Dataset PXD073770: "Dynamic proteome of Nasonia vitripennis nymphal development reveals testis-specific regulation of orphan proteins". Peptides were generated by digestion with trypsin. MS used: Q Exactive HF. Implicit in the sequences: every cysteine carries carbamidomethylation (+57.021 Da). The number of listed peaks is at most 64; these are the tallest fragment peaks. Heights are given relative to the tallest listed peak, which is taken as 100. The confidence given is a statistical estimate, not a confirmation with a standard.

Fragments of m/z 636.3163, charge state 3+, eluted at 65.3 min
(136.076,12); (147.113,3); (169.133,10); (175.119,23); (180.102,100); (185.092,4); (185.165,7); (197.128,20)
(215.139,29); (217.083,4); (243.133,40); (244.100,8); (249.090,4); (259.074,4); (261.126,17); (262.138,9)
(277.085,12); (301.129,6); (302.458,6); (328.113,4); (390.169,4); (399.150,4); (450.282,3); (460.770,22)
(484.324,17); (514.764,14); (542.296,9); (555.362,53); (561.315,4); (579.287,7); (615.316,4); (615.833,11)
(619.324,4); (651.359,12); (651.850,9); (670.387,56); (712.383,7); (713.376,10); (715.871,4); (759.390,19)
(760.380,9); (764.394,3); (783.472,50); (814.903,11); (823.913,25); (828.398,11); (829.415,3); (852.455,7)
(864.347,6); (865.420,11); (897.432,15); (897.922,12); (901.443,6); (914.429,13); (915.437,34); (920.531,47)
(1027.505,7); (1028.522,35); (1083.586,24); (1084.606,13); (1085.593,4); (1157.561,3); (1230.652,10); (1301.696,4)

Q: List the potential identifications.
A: IM[Oxidation]ESEAFYHLDAPVIR
ID confidence: near certain, 99%

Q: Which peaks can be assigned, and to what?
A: y(6) 670.387 | y(5) 555.362 | y(7) 783.472 | y(8) 920.531 | y(14)(2+) 823.913 | y(9) 1083.586 | y(1) 175.119 | y(8)(2+) 460.770 | b(2)-CH4SO 197.128 | y(13)(2+) 759.390 | b(2) 261.126 | y(4) 484.324 | y(15)(2+) 897.432 | y(11)(2+) 651.359 | immonium Y 136.076 | internal M[Oxidation]E 277.085 | y(10)(2+) 615.833 | y(14)-H2O(2+) 814.903 | y(10) 1230.652 | y(9)(2+) 542.296 | internal YH 301.129 | b(3) 390.169 | internal M[Oxidation]E-H2O 259.074 | internal M[Oxidation]E-CO 249.090 | internal ES 217.083 | y(12)(2+) 715.871 | y(11) 1301.696

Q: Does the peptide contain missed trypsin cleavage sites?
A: No, none.